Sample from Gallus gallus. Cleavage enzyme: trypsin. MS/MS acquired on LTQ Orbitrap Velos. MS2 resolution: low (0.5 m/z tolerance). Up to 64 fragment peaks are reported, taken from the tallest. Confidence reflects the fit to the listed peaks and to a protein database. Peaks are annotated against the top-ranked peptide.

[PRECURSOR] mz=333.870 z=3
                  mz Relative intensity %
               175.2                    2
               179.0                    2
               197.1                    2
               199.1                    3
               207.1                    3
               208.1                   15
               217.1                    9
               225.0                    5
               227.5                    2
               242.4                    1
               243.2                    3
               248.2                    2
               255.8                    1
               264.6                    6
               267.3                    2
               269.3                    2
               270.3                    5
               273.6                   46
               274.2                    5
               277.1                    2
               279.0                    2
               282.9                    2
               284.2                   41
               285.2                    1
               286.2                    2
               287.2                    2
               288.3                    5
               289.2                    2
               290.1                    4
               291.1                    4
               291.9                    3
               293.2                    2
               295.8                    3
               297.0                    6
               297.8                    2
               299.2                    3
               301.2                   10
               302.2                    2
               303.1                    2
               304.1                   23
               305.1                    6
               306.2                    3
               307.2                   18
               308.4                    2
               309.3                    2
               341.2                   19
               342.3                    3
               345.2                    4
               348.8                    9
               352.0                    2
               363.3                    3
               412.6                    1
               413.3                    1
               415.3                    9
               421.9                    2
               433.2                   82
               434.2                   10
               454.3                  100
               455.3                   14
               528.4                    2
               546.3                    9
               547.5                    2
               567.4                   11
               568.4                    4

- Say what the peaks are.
  175.2 = y1 +R | 304.1 = y2 +E | 433.2 = y3 +E | 217.1 = y3++ | 546.3 = y4 +L | 273.6 = y4++ | 270.3 = b2 +RL | 341.2 = b3 +A | 454.3 = b4 +L | 567.4 = b5 +L | 284.2 = b5++ | 348.8 = b6++ +E | 415.3 = y3-H2O | 434.2 = y3 isotope | 455.3 = b4 isotope | 547.5 = y4 isotope | 568.4 = b5 isotope

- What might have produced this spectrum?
  RLALLEER - high

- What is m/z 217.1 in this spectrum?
  At m/z 217.1 the ion is y3++, which denotes the last 3 residues (EER), charge 2+.

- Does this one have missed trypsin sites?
  1 found, after R1.

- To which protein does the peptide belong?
  Olfactomedin-like protein 3 (OLFML3, Q25C36), residues 31 to 38.